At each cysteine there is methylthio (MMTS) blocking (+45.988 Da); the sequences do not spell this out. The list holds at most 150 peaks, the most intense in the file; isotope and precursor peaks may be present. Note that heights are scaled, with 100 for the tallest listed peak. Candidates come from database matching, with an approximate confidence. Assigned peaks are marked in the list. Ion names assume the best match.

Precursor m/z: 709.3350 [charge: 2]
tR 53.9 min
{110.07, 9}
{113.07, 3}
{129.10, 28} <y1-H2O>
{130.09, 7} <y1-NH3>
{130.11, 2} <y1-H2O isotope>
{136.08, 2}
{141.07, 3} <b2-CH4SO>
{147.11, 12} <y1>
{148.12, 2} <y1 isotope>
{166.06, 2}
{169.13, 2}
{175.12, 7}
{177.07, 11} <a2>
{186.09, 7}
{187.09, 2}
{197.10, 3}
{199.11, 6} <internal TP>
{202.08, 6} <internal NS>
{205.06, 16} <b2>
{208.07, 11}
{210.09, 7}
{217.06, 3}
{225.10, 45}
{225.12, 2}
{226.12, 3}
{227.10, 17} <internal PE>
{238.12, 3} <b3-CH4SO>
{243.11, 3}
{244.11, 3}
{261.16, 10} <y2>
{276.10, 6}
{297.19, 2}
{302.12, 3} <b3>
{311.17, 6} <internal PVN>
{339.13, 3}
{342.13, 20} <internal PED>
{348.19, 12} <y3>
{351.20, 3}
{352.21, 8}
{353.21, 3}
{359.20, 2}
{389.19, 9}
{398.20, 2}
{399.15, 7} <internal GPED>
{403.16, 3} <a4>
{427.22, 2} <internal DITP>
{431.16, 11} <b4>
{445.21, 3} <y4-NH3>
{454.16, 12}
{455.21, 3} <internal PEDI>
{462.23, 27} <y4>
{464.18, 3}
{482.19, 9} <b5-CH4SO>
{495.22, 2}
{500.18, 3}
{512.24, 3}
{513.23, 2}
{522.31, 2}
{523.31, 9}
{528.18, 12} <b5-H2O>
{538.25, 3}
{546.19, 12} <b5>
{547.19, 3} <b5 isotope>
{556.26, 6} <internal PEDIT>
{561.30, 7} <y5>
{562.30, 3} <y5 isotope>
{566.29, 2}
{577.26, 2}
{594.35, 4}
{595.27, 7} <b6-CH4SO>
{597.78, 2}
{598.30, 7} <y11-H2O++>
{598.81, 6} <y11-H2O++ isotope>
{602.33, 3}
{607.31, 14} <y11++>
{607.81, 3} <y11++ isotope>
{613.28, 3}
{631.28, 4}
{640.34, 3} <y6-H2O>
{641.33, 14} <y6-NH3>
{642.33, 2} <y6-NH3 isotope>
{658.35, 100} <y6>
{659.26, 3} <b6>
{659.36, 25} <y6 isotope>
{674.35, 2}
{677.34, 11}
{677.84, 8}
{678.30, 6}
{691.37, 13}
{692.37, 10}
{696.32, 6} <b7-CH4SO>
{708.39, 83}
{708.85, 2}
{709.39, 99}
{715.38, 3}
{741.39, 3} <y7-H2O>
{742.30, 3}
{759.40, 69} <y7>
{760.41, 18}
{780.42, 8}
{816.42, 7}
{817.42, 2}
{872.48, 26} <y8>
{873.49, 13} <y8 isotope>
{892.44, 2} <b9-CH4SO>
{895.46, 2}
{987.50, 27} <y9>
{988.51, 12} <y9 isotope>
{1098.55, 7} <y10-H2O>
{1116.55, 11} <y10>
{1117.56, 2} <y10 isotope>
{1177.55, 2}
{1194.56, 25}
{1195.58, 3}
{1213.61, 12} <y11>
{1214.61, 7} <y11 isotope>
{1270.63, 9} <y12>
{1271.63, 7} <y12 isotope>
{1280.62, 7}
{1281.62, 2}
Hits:
1) M[+15.9949]GPEDITPVNSNK - confident, 99%
PTMs: oxidation on M1
Elemental formula: C58H96N16O23S
Precursor mass error: -0.0 ppm
Bond coverage: 12 of 12
Protein match: Protein LDB19 (LDB19, Q12502)
Organism: Saccharomyces cerevisiae
Precursor neutral mass: 1416.655 Da
Order taken from the database: none

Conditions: Taxon: Saccharomyces cerevisiae. Protein digestion was performed with trypsin. Analysis was carried out on Q Exactive.